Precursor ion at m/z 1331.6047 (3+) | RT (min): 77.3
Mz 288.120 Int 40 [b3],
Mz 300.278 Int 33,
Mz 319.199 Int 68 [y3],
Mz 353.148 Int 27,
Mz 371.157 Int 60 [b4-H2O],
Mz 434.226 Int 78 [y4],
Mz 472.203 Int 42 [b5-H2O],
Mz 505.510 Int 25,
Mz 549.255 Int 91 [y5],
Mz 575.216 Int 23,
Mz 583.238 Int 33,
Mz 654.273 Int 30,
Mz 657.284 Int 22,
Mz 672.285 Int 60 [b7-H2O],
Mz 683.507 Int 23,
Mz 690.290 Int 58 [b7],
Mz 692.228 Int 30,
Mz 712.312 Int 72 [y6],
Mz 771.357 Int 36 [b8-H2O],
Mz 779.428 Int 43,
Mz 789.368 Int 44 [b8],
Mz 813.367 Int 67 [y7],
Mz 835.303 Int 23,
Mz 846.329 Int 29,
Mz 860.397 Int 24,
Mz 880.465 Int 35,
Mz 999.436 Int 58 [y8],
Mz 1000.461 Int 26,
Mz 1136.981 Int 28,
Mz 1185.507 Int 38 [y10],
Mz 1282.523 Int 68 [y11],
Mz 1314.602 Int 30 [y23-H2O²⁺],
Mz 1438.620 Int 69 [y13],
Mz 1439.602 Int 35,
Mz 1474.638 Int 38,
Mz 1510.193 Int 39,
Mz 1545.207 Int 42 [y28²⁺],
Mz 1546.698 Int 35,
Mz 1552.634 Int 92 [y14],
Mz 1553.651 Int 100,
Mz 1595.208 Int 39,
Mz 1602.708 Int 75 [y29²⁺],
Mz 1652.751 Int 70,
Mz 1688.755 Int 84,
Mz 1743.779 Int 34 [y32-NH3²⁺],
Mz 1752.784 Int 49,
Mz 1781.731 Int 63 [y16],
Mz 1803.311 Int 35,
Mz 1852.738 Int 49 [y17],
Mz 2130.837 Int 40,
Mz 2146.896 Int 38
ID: GETTTEAVDAATAEKVFKQYANDNGVD(-h2o)GEWTYDDATK
Confidence: unlikely, 35%
Measured neutral mass: 3991.792 Da

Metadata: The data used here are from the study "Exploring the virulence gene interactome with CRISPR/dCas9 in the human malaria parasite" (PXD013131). The analysed material came from Plasmodium falciparum 3D7. Sample conditions: strain: 3D7. Digestion: trypsin. Instrument: Q Exactive HF-X; fragmentation: HCD.